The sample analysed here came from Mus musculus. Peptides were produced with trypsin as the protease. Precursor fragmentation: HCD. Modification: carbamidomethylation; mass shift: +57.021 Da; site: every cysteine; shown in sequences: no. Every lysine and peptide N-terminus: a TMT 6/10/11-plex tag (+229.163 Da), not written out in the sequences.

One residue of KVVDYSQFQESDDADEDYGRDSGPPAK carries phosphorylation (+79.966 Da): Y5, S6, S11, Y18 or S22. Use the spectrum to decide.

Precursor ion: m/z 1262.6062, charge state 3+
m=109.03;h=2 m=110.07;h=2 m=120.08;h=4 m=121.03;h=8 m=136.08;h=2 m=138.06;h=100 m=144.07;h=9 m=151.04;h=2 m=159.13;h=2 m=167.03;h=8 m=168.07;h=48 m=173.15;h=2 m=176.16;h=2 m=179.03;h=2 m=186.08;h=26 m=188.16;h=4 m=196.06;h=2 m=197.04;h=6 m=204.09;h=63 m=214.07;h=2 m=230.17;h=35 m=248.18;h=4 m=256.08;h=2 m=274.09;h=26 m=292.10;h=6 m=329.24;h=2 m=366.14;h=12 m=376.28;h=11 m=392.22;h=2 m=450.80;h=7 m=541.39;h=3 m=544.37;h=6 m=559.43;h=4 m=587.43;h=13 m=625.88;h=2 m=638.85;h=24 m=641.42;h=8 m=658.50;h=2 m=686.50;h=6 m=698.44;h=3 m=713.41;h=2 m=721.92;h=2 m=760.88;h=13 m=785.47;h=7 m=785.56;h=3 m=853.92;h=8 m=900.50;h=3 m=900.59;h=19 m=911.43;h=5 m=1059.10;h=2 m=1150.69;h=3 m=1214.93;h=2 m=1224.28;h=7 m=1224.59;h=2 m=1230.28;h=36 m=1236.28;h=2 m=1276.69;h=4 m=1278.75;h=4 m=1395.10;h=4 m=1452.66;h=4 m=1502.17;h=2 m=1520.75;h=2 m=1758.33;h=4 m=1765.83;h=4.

The fragment evidence, b8(2+) at 713.41, b6 at 1150.69 and b7 at 1278.75, agrees with S11 but not with S6. The evidence from b8(2+) at 713.41, b6 at 1150.69 and b7 at 1278.75 fits S11 and not Y5. On the basis of y10(2+) at 638.85, y12(2+) at 760.88 and y14(2+) at 853.92, the site that fits is S11, not Y18. KVVDYSQFQES(ph)DDADEDYGRDSGPPAK, with S11 as the site.

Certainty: 99%
What each peak is: 376.28: y1 +K, 544.37: y3 +PA, 641.42: y4 +P, 698.44: y5 +G, 785.47: y6 +S, 900.50: y7 +D, 1276.69: y10 +YGR, 638.85: y10(2+), 1520.75: y12 +ED, 760.88: y12(2+), 853.92: y14(2+) +AD, 911.43: y15(2+) +D, 587.43: b1 +K, 686.50: b2 +V, 785.56: b3 +V, 900.59: b4 +D, 450.80: b4(2+), 1150.69: b6 +YS, 1278.75: b7 +Q, 713.41: b8(2+) +F, 559.43: a1, 658.50: a2, 120.08: immonium F, 136.08: immonium Y, 230.17: intact tag